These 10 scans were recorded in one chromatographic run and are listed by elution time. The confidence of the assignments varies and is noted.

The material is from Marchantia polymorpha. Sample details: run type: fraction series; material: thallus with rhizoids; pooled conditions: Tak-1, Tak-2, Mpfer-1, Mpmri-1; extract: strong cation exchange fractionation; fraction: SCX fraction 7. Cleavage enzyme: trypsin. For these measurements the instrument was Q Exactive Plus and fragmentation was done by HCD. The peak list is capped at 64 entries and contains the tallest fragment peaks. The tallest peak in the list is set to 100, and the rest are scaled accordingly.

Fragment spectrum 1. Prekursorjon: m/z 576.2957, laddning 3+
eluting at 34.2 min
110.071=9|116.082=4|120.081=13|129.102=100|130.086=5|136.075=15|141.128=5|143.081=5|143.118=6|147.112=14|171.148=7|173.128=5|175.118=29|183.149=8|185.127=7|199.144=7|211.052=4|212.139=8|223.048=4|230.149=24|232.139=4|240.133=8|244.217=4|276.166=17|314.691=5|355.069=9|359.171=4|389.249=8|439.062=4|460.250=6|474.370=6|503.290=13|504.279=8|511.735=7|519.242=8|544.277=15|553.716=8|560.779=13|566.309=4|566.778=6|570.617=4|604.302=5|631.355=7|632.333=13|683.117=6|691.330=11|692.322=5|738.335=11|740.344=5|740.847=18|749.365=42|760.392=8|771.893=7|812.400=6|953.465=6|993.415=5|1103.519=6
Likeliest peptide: TKPPLSNNDQQ(deam)NLTR (low); else TKPPLSNNDQQN(deam)LTR (very low); else TKPPLSNNDQ(deam)QNLTR (very low)
Matched peaks, taking the likeliest candidate: {"y1": 175.118, "y2": 276.166, "y3": 389.249, "y4": 503.290, "y5": 632.333, "y6": 760.392, "y13++": 749.365, "b2": 230.149, "y12-NH3++": 692.322, "y13-NH3++": 740.847, "b2-H2O": 212.139, "precursor-NH3+++": 570.617}

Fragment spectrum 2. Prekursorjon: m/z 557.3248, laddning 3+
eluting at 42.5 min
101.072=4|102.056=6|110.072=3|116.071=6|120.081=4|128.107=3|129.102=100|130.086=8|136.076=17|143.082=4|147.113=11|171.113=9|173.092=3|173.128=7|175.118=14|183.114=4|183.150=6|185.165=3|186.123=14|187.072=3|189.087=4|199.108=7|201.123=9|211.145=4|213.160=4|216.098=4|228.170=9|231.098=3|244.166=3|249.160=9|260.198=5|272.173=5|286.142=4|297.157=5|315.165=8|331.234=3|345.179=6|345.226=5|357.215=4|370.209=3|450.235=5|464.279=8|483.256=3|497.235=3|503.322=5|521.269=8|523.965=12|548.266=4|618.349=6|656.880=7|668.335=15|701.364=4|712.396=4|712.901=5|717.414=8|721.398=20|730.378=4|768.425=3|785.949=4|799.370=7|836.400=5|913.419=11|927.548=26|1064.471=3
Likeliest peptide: VKEAEGKPLVDTAALK isolated at M+1 (high)
Matched peaks: {"y1": 147.113, "y2": 260.198, "y3": 331.234, "y5": 503.322, "y6": 618.349, "y7": 717.414, "y9": 927.548, "y9++": 464.279, "y13++": 656.880, "y14++": 721.398, "y15+++": 523.965, "b2": 228.170, "b3": 357.215, "y1-H2O": 129.102, "y1-NH3": 130.086, "y14-H2O++": 712.396, "b2-NH3": 211.145, "EGK-H2O internal": 297.157, "EGK internal": 315.165, "imm(E)": 102.056, "y14-H2O++ isotope": 712.901}

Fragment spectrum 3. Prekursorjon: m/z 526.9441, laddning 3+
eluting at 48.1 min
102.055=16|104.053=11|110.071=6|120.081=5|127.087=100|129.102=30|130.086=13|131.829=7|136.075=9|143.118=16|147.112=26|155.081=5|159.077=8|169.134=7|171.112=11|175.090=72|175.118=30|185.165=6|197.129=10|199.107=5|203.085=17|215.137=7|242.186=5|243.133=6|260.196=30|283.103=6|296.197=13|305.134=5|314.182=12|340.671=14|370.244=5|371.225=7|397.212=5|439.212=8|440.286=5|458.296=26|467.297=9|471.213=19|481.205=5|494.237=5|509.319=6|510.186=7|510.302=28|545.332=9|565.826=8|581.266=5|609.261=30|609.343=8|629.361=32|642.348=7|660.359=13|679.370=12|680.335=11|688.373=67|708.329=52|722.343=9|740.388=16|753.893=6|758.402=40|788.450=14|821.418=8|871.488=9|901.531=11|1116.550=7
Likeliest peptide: VAGHEDVLQ(deam)GNPTLK (high)
Matched peaks: {"y1": 147.112, "y2": 260.196, "y4": 458.296, "y6": 629.361, "y7": 758.402, "y8": 871.488, "b2": 171.112, "b5": 494.237, "b6": 609.261, "b6++": 305.134, "b7": 708.329, "b8": 821.418, "y1-H2O": 129.102, "y1-NH3": 130.086, "y2-H2O": 242.186, "y4-H2O": 440.286, "a2": 143.118, "a6": 581.266, "a7": 680.335, "HEDV internal": 481.205, "imm(E)": 102.055, "imm(H)": 110.071}

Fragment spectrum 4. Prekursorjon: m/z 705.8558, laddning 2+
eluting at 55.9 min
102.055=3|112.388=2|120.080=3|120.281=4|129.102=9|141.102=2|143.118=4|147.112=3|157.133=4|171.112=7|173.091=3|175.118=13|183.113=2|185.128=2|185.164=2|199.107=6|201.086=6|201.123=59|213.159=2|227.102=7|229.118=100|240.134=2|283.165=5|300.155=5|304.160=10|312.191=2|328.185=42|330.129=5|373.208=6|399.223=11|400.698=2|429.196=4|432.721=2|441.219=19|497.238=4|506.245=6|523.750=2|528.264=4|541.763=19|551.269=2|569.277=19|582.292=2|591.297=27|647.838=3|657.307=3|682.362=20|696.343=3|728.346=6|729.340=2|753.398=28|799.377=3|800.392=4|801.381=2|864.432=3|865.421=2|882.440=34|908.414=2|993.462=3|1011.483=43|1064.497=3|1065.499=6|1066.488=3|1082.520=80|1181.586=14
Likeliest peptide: DLVAEEALQHER isolated at M+1 (high)
Matched peaks: {"y1": 175.118, "y2": 304.160, "y3": 441.219, "y4": 569.277, "y5": 682.362, "y6": 753.398, "y7": 882.440, "y8": 1011.483, "y8++": 506.245, "y9": 1082.520, "y9++": 541.763, "y10": 1181.586, "y10++": 591.297, "y11++": 647.838, "b2": 229.118, "b3": 328.185, "b4": 399.223, "b5": 528.264, "b6": 657.307, "b7": 728.346, "y4-H2O": 551.269, "y7-H2O": 864.432, "y7-NH3": 865.421, "y7-H2O++": 432.721, "y8-H2O++": 497.238, "y9-NH3": 1065.499, "y10-H2O++": 582.292, "a2": 201.123, "precursor-H2O++": 696.343, "VA-CO internal": 143.118, "AL-CO internal": 157.133, "VA internal": 171.112, "AE-CO internal": 173.091, "AL internal": 185.128, "LV-CO internal": 185.164, "AE internal": 201.086, "LV internal": 213.159, "VAE internal": 300.155, "AEE internal": 330.129, "VAEE internal": 429.196, "imm(E)": 102.055}

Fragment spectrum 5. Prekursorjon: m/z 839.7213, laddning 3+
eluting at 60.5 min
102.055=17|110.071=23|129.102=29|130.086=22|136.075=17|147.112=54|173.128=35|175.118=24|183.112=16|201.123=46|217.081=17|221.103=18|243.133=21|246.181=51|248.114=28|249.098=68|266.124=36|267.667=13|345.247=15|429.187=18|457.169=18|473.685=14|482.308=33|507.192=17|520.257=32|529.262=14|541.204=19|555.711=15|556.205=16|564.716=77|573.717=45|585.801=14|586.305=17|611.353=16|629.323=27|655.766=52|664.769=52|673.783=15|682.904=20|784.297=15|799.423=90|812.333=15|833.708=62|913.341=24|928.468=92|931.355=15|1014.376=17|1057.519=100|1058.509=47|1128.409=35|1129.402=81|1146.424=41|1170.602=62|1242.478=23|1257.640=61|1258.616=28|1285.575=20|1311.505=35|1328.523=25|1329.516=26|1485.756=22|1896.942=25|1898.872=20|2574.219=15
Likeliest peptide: QHYEENETDLSLEESTEHVVK isolated at M+1 (high)
Matched peaks: {"y1": 147.112, "y2": 246.181, "y3": 345.247, "y3++": 173.128, "y4": 482.308, "y5": 611.353, "y7": 799.423, "y8": 928.468, "y9": 1057.519, "y9++": 529.262, "y10": 1170.602, "y10++": 585.801, "y11": 1257.640, "y11++": 629.323, "y13": 1485.756, "b2": 266.124, "b3": 429.187, "b9": 1146.424, "b9++": 573.717, "b11++": 673.783, "y1-H2O": 129.102, "y1-NH3": 130.086, "y9-H2O++": 520.257, "b2-H2O": 248.114, "b2-NH3": 249.098, "b4-NH3": 541.204, "b6-NH3": 784.297, "b7-NH3": 913.341, "b7-NH3++": 457.169, "b8-NH3": 1014.376, "b8-H2O++": 507.192, "b9-H2O": 1128.409, "b9-NH3": 1129.402, "b9-H2O++": 564.716, "b10-NH3": 1242.478, "b11-H2O": 1328.523, "b11-NH3": 1329.516, "b11-H2O++": 664.769, "precursor-NH3+++": 833.708, "LS-H2O internal": 183.112, "LS internal": 201.123, "TD internal": 217.081, "LE internal": 243.133, "imm(E)": 102.055, "imm(H)": 110.071, "imm(Y)": 136.075, "y10++ isotope": 586.305}

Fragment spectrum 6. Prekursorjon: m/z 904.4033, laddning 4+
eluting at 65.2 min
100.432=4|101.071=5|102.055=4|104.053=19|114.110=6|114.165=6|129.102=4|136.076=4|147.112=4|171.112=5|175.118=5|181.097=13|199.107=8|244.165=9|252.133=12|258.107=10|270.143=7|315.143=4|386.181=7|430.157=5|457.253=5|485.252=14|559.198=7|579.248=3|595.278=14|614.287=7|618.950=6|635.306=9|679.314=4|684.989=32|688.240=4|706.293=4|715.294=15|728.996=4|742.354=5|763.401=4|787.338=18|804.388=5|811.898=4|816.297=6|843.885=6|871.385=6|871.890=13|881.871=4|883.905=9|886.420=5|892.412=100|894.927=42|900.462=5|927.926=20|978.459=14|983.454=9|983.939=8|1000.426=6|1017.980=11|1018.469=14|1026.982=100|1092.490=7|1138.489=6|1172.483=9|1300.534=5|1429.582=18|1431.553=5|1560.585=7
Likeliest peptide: WGAAVEQEEGDQEMPTAPIGNDEEEHKSQTSGR isolated at M+2 (high)
Matched peaks: {"y1": 175.118, "y6": 635.306, "y7": 763.401, "y8": 900.462, "y14++": 787.338, "y15++": 843.885, "y16++": 892.412, "y16+++": 595.278, "y17++": 927.926, "y17+++": 618.950, "y18++": 978.459, "y19++": 1026.982, "y19+++": 684.989, "y20++": 1092.490, "b3": 315.143, "b4": 386.181, "b5": 485.252, "b6": 614.287, "b7": 742.354, "b8": 871.385, "b9": 1000.426, "b11": 1172.483, "b12": 1300.534, "b13": 1429.582, "y16-NH3++": 883.905, "y19-H2O++": 1017.980, "y19-NH3++": 1018.469, "a5": 457.253, "AV internal": 171.112, "PT-H2O internal": 181.097, "PT internal": 199.107, "PTA-H2O internal": 252.133, "EQ internal": 258.107, "PTA internal": 270.143, "EGDQ internal": 430.157, "imm(Q)": 101.071, "imm(E)": 102.055, "imm(M)": 104.053}

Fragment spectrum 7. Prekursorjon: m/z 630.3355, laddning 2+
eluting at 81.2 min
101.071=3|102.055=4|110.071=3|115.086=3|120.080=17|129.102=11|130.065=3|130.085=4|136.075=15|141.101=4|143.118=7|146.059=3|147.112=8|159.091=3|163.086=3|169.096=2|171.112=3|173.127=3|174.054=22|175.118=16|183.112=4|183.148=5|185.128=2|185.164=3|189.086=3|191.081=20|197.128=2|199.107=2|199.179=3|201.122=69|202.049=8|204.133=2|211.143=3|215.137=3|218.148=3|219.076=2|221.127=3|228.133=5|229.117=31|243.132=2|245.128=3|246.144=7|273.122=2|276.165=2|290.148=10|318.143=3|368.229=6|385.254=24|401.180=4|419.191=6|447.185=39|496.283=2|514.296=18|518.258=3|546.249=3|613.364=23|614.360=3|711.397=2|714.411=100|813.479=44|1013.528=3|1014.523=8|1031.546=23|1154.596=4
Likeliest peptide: DLW(diox)VTVEPIR (fairly high)
Matched peaks: {"y1": 175.118, "y3": 385.254, "y4": 514.296, "y5": 613.364, "y6": 714.411, "y7": 813.479, "y8": 1031.546, "b2": 229.117, "b3": 447.185, "b4": 546.249, "y3-NH3": 368.229, "y4-H2O": 496.283, "y8-H2O": 1013.528, "y8-NH3": 1014.523, "a2": 201.122, "a3": 419.191, "a4": 518.258, "PI-CO internal": 183.148, "PI internal": 211.143, "W(diox)V-CO internal": 290.148, "W(diox)V internal": 318.143, "imm(E)": 102.055, "imm(W)": 159.091}

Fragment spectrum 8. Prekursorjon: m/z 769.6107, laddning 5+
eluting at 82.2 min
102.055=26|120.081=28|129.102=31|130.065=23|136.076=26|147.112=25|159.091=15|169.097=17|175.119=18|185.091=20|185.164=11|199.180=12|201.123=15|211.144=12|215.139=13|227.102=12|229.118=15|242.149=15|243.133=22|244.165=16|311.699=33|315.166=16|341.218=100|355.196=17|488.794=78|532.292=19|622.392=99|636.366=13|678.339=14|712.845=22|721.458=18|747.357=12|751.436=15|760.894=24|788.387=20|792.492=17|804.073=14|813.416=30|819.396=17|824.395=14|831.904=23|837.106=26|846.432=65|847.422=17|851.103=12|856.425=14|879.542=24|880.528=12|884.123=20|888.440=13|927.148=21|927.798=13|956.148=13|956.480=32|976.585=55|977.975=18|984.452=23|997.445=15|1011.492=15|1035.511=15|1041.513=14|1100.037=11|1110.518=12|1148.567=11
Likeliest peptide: VEEPKVEAPVASHPGPEEAKDVAAVLESPSAVPALPPK isolated at M+2 (fairly high)
Matched peaks: {"y1": 147.112, "y2": 244.165, "y3": 341.218, "y6": 622.392, "y6++": 311.699, "y7": 721.458, "y8": 792.492, "y9": 879.542, "y10": 976.585, "y10++": 488.794, "b2": 229.118, "b20++": 1041.513, "b22++": 1148.567, "b24+++": 813.416, "b25+++": 846.432, "b26+++": 884.123, "b27+++": 927.148, "b28+++": 956.148, "y1-H2O": 129.102, "b13-H2O++": 678.339, "a2": 201.123, "AP internal": 169.097, "SP internal": 185.091, "LP internal": 211.144, "LE-CO internal": 215.139, "EP internal": 227.102, "VAA internal": 242.149, "LE internal": 243.133, "AKD internal": 315.166, "EPK internal": 355.196, "imm(E)": 102.055, "b28+++ isotope": 956.480}

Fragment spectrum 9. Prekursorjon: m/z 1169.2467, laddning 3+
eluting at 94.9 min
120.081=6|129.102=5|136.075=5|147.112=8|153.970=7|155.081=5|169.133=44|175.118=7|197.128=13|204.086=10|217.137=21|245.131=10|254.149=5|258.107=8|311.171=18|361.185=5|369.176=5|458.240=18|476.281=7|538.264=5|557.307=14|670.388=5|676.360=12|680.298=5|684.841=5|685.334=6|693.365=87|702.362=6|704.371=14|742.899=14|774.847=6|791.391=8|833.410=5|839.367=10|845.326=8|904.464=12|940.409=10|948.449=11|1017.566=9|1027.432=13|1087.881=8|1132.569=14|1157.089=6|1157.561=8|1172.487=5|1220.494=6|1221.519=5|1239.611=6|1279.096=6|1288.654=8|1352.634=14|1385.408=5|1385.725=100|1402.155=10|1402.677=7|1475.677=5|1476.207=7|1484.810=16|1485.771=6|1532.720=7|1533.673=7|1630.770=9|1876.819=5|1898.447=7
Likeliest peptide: LMPVNFVFEDGSEAQQEVVPGVDILDAESNKK isolated at M+1 (high)
Matched peaks: {"y1": 147.112, "y4": 476.281, "y6": 676.360, "y7": 791.391, "y8": 904.464, "y9": 1017.566, "y10": 1132.569, "y12": 1288.654, "y13": 1385.725, "y13++": 693.365, "y14": 1484.810, "y14++": 742.899, "y22++": 1157.089, "y24++": 1279.096, "y25++": 1352.634, "y28++": 1532.720, "y30++": 1630.770, "b2": 245.131, "b6": 702.362, "y1-H2O": 129.102, "y13-NH3++": 684.841, "b5-NH3": 538.264, "b6-NH3": 685.334, "a2": 217.137, "PG internal": 155.081, "PV-CO internal": 169.133, "PV internal": 197.128, "VPG internal": 254.149, "QE internal": 258.107, "PVN internal": 311.171, "VNF internal": 361.185, "PGVD internal": 369.176, "PVNF internal": 458.240, "PVNFV internal": 557.307, "PVNFVF internal": 704.371, "imm(F)": 120.081}

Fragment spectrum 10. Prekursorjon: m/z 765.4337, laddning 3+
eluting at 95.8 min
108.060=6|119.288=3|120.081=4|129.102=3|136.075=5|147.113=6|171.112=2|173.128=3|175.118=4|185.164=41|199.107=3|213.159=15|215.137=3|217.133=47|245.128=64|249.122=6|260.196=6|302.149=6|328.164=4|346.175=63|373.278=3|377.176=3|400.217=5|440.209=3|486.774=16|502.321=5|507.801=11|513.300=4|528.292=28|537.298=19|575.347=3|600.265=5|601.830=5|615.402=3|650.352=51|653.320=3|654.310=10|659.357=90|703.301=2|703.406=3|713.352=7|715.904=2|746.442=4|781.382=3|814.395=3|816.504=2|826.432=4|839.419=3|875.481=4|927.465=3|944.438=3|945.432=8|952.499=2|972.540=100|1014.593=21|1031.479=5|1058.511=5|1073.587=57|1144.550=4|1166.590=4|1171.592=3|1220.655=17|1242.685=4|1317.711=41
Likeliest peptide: ITGQIPDNLVDIPTLQSLSLR isolated at M+1 (fairly high)
Matched peaks: {"y1": 175.118, "y5": 575.347, "y6": 703.406, "y9": 1014.593, "y9++": 507.801, "y11": 1242.685, "b2": 215.137, "b4": 400.217, "b5": 513.300, "b8": 839.419, "b9": 952.499, "b11": 1166.590}